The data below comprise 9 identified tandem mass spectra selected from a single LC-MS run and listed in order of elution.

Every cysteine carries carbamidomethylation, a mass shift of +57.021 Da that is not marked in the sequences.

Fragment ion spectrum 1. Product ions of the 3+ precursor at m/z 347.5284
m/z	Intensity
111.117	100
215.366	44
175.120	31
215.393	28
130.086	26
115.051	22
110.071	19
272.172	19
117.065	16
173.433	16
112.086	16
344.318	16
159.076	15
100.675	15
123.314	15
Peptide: GGSARPSRPR
Match confidence: 0.90
Other candidates: -
Modified residues: none
Bond coverage: 3 of 9
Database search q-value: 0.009
Observed mass: 1039.563 Da
Residues whose order the peaks leave open: S3-R8
Peaks accounted for: {"y1": 175.120, "y2": 272.172, "b2": 115.051, "imm. R-NH3": 112.086}

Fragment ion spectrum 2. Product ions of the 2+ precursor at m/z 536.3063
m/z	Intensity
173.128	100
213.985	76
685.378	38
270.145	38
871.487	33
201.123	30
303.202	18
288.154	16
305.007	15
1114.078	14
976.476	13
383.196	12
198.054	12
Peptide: SISVPVGEGVK
Match confidence: 0.90
Other candidates: -
Modified residues: none
Bond coverage: 3 of 10
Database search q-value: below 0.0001
Observed mass: 1070.598 Da
Residues whose order the peaks leave open: S1-I2, V4-E8, G9-K11
Peaks accounted for: {"y3": 303.202, "y9": 871.487, "b2": 201.123, "b3": 288.154, "b3-H2O": 270.145, "a2": 173.128}

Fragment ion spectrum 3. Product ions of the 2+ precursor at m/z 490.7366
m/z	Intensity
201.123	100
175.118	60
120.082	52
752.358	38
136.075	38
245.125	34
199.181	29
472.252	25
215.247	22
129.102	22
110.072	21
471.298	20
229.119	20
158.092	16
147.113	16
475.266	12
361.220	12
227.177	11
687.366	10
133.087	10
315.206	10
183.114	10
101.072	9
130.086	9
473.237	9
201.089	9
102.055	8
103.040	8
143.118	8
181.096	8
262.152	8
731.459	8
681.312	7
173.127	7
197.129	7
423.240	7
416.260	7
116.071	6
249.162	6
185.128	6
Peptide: DIAEEFTR
Match confidence: 0.95
Other candidates: -
Modified residues: none
Bond coverage: 4 of 7
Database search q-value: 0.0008
Observed mass: 979.459 Da
Residues whose order the peaks leave open: D1-I2, F6-T7
Peaks accounted for: {"y1": 175.118, "y3": 423.240, "y5": 681.312, "y6": 752.358, "b2": 229.119, "y1-NH3": 158.092, "a2": 201.123, "internal IA": 185.128, "internal AE": 201.089, "imm. E": 102.055, "imm. F": 120.082}

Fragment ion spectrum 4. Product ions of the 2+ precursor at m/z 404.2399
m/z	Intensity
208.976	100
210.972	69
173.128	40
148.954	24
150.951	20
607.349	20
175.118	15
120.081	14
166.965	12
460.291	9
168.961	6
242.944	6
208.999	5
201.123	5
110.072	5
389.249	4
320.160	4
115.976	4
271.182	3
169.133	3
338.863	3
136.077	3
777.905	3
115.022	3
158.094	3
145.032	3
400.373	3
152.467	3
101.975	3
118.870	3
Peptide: SIFATLR
Match confidence: 0.95
Other candidates: -
Modified residues: none
Bond coverage: 4 of 6
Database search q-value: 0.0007
Observed mass: 806.465 Da
Residues whose order the peaks leave open: S1-I2, T5-L6
Peaks accounted for: {"y1": 175.118, "y3": 389.249, "y4": 460.291, "y5": 607.349, "b2": 201.123, "y1-NH3": 158.094, "a2": 173.128, "internal FAT": 320.160, "imm. F": 120.081}

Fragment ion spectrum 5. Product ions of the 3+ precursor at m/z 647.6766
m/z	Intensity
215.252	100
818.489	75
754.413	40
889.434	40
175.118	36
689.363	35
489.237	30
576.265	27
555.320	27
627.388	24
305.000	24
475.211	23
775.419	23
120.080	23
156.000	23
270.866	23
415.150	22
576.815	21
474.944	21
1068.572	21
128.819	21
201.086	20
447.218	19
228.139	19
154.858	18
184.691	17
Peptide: RGEIVAQVGAAAELSDAQR
Match confidence: 0.90
Other candidates: -
Modified residues: none
Bond coverage: 7 of 18
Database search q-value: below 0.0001
Observed mass: 1940.008 Da
Residues whose order the peaks leave open: R1-V5, A6-Q7, V8-A11, A12-E13, D16-Q18
Peaks accounted for: {"y1": 175.118, "y4": 489.237, "y5": 576.265, "y6": 689.363, "y8": 889.434, "b5": 555.320, "b7": 754.413}

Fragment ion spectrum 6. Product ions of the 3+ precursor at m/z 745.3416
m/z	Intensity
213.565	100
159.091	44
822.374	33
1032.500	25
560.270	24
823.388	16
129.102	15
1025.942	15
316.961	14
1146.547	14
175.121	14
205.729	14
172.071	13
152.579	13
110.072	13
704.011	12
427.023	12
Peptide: GNSDSWPDTKNPLFDGAQER
Match confidence: 0.90
Other candidates: -
Modified residues: none
Bond coverage: 6 of 19
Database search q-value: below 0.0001
Observed mass: 2233.003 Da
Residues whose order the peaks leave open: G1-N2, S3-K10, P12-L13, F14-D15, G16-E19
Peaks accounted for: {"y1": 175.121, "y5": 560.270, "y7": 822.374, "y9": 1032.500, "y10": 1146.547, "b2": 172.071, "imm. W": 159.091}

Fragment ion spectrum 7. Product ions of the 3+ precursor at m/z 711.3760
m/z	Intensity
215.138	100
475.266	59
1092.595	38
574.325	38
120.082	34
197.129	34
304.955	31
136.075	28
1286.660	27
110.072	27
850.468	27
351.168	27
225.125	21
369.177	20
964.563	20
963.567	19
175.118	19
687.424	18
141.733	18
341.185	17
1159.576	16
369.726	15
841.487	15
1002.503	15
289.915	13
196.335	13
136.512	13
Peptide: ELGSVFAAAGHELYLVGGSVR
Match confidence: 0.90
Other candidates: -
Modified residues: none
Bond coverage: 8 of 20
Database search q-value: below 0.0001
Observed mass: 2131.106 Da
Residues whose order the peaks leave open: E1-A9, G10-H11, G17-V20
Peaks accounted for: {"y1": 175.118, "y5": 475.266, "y6": 574.325, "y7": 687.424, "y8": 850.468, "y9": 963.567, "y10": 1092.595, "y12": 1286.660, "b2-H2O": 225.125, "b4-H2O": 369.177, "a2": 215.138, "imm. H": 110.072, "imm. F": 120.082, "imm. Y": 136.075, "y9 M+1": 964.563}

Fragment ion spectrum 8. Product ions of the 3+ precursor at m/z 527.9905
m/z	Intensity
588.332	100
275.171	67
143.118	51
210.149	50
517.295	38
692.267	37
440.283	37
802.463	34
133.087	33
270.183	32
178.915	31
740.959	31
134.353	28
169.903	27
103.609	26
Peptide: LGLVGLINTLALEGAK
Match confidence: 0.90
Other candidates: -
Modified residues: none
Bond coverage: 5 of 15
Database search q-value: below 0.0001
Observed mass: 1580.950 Da
Residues whose order the peaks leave open: L1-G5, L6-N8, T9-L10, L12-E13, G14-K16
Peaks accounted for: {"y3": 275.171, "y5": 517.295, "y6": 588.332, "y8": 802.463, "b5": 440.283, "a2": 143.118}

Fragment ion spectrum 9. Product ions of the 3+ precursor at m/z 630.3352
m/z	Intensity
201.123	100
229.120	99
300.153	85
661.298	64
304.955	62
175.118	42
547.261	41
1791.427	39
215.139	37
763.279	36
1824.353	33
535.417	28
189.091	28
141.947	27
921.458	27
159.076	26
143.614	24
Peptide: DLAVAAAAAITFLNSGGGNR
Match confidence: 0.90
Other candidates: -
Modified residues: none
Bond coverage: 6 of 19
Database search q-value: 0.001
Observed mass: 1887.984 Da
Residues whose order the peaks leave open: D1-L2, V4-T11, F12-L13, S15-N19
Peaks accounted for: {"y1": 175.118, "y6": 547.261, "y7": 661.298, "y9": 921.458, "b2": 229.120, "b3": 300.153, "a2": 201.123, "internal IT": 215.139}

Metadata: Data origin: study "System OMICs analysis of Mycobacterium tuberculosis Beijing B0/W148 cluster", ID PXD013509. Taxonomy: Mycobacterium tuberculosis. The peptides come from proteins digested with trypsin. Recorded on Q Exactive.